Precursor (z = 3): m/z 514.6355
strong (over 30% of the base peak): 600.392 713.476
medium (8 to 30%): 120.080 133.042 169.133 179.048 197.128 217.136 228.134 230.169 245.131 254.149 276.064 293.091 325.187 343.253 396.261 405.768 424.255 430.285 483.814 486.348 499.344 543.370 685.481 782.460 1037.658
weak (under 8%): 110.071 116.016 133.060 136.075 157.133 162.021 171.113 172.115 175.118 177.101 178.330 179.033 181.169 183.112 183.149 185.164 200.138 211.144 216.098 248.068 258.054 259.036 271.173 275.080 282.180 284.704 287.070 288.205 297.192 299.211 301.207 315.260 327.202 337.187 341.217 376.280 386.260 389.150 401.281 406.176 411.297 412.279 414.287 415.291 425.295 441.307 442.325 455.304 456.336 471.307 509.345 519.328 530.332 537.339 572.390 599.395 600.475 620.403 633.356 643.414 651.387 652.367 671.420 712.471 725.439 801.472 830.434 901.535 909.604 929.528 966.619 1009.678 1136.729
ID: [TMT6plex]-ISLGLPVGAVINC[Carbamidomethyl] 99%
Mods: a TMT 6/10/11-plex tag on the N-terminus and carbamidomethylation on C13; Calculated mass: 1540.8850 Da; Error: -0.2 ppm; Matched intensity: 59%; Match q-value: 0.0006; Protein match: Large ribosomal subunit protein uL14 (RPL23, P62829); Protein positions: 16-28; Protein's organism: Homo sapiens; Neutral mass: 1540.885 Da; Residues whose order the peaks leave open: P6-V7
Peak identities: imm C(cam) 133.042; y1 179.048; int(VGA) 228.134; tag ion 230.169; int(PVG) 254.149; y2-H2O 275.080; y2-NH3 276.064; y2 293.091; a1 315.260; int(PVGA) 325.187; int(VIN) 327.202; int(GAVI) 341.217; b1 343.253; y3-NH3 389.150; y3 406.176; b2-H2O 412.279; int(PVGAV) 424.255; b2 430.285; int(PVGAVI) 537.339; b3 543.370; b4 600.392; a5 685.481; b5 713.476; b7 909.604; b8 966.619; b9 1037.658; b10 1136.729

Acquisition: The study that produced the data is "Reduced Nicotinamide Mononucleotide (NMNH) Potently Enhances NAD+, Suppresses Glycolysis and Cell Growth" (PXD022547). The sample was taken from Homo sapiens. The sample: material: cultured cells. Digestion enzyme: trypsin. How were the spectra acquired? On Orbitrap Fusion Lumos, using HCD.